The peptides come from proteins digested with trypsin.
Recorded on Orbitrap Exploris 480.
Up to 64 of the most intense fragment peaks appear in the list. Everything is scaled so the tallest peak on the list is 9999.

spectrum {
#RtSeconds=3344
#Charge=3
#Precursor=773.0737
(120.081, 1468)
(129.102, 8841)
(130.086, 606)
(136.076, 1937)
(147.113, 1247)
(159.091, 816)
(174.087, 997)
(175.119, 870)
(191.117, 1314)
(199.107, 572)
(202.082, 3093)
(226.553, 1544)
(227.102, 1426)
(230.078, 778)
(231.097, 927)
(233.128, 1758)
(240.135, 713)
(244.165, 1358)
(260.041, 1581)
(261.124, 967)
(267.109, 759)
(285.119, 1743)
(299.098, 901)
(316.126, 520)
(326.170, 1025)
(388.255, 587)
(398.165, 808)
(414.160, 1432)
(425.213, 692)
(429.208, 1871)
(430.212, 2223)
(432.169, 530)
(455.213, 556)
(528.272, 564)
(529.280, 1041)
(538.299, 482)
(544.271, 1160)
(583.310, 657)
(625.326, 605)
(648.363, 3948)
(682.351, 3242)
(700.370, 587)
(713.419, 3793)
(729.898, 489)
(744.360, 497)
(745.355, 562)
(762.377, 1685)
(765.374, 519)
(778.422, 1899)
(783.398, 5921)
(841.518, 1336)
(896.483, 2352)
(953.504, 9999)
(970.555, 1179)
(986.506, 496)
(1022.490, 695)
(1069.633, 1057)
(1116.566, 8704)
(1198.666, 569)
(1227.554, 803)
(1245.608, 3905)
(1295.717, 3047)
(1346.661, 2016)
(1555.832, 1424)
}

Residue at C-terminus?
K, lysine.

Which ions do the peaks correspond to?
147.11 y1, 388.26 y3, 713.42 y6, 841.52 y7, 970.56 y8, 1069.63 y9, 1198.67 y10, 1295.72 y11, 648.36 y11^2, 729.90 y12^2, 1555.83 y13, 778.42 y13^2, 700.37 y18^3, 762.38 b7, 1022.49 b9, 129.10 y1-H2O, 130.09 y1-NH3, 744.36 b7-H2O, 745.36 b7-NH3, 191.12 a2, 326.17 internal-PEV, 455.21 internal-PEVE, 583.31 internal-PEVEK, 120.08 immonium F, 136.08 immonium Y

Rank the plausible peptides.
1. AFKNDSVPYPEVEKPIDQLK: near certain, 99%